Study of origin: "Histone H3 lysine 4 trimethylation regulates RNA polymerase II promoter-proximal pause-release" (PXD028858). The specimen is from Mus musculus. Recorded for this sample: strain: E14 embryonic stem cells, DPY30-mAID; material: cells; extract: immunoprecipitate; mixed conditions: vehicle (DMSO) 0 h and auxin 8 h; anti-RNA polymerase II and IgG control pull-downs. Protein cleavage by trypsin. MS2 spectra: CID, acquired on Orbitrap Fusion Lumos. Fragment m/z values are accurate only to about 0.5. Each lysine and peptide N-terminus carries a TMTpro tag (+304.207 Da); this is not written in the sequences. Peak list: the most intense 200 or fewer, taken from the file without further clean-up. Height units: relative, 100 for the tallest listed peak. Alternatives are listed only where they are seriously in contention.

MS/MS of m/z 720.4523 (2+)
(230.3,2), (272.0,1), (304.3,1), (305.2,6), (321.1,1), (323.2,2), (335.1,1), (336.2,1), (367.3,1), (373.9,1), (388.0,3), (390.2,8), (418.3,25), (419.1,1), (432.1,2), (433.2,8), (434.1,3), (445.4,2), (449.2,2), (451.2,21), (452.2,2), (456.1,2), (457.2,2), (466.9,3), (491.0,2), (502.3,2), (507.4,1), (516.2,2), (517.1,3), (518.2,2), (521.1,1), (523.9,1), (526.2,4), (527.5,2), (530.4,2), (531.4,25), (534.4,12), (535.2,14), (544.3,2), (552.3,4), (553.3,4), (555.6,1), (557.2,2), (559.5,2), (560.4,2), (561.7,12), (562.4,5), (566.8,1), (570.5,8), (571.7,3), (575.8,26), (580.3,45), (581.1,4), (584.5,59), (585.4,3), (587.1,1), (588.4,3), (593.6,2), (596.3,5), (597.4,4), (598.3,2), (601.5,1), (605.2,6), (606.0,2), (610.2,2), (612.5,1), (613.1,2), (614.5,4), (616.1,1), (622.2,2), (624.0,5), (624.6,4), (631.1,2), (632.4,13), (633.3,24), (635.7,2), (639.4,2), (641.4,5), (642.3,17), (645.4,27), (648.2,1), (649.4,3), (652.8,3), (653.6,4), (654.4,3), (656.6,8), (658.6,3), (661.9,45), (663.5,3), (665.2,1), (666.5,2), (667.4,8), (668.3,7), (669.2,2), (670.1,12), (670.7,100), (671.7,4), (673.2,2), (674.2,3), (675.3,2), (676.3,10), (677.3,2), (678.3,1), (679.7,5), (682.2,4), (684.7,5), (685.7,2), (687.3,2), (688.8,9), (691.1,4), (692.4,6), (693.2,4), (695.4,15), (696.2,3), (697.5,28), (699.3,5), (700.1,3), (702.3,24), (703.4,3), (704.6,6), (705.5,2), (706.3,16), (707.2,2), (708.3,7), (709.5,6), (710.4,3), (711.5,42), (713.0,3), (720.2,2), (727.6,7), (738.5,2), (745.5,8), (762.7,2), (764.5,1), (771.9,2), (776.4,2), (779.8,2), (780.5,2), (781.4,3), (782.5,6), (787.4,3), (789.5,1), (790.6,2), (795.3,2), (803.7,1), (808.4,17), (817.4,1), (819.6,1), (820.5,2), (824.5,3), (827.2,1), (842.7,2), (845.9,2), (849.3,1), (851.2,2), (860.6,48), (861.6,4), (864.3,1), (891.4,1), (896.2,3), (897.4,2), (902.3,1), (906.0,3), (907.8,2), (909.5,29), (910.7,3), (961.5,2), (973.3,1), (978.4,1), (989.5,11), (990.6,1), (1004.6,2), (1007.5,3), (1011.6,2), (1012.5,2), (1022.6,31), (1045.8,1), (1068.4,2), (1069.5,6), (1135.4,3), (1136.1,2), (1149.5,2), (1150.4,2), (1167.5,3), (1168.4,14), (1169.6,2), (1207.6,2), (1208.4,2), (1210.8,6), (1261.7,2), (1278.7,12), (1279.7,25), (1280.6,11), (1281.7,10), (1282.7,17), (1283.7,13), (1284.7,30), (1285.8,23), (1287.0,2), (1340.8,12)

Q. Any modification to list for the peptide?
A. No modification to report.

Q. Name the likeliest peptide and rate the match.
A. LLTLDEK
Assignment confidence: confident, 99%

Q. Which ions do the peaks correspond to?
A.
- 860.6: b5
- 580.3: y2
- 711.5: parent-H2O²⁺
- 1022.6: y6
- 909.5: y5
- 418.3: b1
- 531.4: b2
- 451.2: y1
- 808.4: y4
- 695.4: y3
- 632.4: b3
- 989.5: b6
- 390.2: a1
- 745.5: b4
- 581.1: y2 iso1
- 861.6: b5 iso1
- 696.2: y3 iso1
- 910.7: y5 iso1
- 452.2: y1 iso1
- 419.1: b1 iso1
- 990.6: b6 iso1

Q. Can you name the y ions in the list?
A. y1, y2, y3, y4, y5 and y6.